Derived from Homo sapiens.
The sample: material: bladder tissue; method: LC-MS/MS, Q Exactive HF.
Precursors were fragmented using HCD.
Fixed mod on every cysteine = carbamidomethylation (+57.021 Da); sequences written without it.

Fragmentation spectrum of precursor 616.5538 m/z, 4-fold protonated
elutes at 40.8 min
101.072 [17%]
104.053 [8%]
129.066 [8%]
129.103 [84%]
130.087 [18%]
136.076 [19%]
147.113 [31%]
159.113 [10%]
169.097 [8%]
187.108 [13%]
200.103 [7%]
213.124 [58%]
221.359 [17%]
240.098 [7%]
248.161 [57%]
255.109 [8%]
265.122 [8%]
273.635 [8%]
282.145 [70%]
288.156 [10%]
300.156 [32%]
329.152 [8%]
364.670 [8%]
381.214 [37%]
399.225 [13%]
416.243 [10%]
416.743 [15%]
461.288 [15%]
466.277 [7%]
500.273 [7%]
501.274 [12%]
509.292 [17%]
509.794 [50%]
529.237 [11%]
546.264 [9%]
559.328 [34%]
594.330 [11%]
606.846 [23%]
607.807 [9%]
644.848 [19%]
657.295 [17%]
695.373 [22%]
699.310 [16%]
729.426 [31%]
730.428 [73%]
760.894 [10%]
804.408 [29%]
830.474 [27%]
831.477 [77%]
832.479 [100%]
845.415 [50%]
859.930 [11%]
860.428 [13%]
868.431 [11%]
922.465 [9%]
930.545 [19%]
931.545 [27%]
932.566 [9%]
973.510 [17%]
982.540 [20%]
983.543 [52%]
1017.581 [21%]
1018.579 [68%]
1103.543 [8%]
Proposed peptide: NGTQQQAQSMTTTIKPGDDWKK
Certainty: 0.99
Could also be: none in contention
Modified residues: none
Calculated monoisotopic mass: 2462.1860 Da
Mass error: +0.0 ppm
Backbone bonds with an ion: 12 of 21
Source protein: Probable ATP-dependent RNA helicase DDX6 (DDX6, P26196)
Location: 53-74
Protein's organism: Homo sapiens
Residues the ladder does not order: N1-Q5, T13-I14, P16-D19, W20-K21
Ion assignments: Imm-Q 101.07; Imm-M 104.05; y1-H2O 129.10; y1-NH3 130.09; y1 147.11; b3-H2O 255.11; y3 461.29; b5 529.24; y10^2+ 594.33; y11^2+ 644.85; b6 657.30; y12^2+ 695.37; y13^2+ 760.89; y14^2+ 804.41; y7 845.42; y15-NH3^2+ 859.93; y15-NH3^2+ M+1 860.43; y15^2+ 868.43; y8 973.51